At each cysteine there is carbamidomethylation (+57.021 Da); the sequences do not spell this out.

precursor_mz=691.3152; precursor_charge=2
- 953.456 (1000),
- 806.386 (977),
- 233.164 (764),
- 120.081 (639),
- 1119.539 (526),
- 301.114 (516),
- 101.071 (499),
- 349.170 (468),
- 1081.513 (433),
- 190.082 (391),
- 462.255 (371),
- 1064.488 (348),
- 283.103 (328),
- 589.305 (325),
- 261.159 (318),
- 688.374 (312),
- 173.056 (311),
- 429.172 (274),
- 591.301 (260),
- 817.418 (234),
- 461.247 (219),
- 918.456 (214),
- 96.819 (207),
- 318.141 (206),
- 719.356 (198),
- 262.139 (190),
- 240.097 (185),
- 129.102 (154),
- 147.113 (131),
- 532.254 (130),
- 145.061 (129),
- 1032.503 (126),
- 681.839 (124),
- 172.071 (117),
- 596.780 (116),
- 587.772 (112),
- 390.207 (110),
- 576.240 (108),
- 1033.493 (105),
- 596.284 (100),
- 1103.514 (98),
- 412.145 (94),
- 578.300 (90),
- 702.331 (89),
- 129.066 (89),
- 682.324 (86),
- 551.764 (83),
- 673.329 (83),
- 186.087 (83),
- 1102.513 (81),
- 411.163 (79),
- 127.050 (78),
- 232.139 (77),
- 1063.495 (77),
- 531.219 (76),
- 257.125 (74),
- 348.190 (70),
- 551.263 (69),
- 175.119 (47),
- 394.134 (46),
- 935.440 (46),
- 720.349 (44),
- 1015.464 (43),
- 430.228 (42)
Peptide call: DGQQFSQELSDK (99%)
Monoisotopic mass: 1380.6157 Da
Mass error: +0.1 ppm
Explained intensity: 59%
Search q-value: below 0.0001
Precursor neutral mass: 1380.616 Da
Ions assigned: 101.071 immonium Q, 120.081 immonium F, 129.102 y1-H2O+, 145.061 a2+, 147.113 y1+, 173.056 b2+, 186.087 int GQ, 257.125 int QQ, 262.139 y2+, 283.103 b3-H2O+, 301.114 b3+, 349.170 y3+, 411.163 b4-H2O+, 412.145 b4-NH3+, 429.172 b4+, 462.255 y4+, 532.254 y9-H2O++, 576.240 b5+, 591.301 y5+, 596.284 y10-H2O++, 596.780 y10-NH3++, 702.331 y6-NH3+, 719.356 y6+, 806.386 y7+, 935.440 y8-H2O+, 953.456 y8+, 1063.495 y9-H2O+, 1064.488 y9-NH3+, 1081.513 y9+
Further peaks fit a co-eluting peptide: FLSNTEVQAASGR (2+, m/z 690.35): 175.119 y1+, 232.139 y2+, 261.159 b2+, 348.190 b3+, 390.207 y4+, 461.247 y5+, 589.305 y6+, 688.374 y7+, 817.418 y8+, 918.456 y9+, 1032.503 y10+, 1119.539 y11+

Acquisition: Sample details: organism: Synechococcus; treatment: cyanophage infection. The digestion used trypsin. How were the spectra acquired? On Q Exactive, using HCD.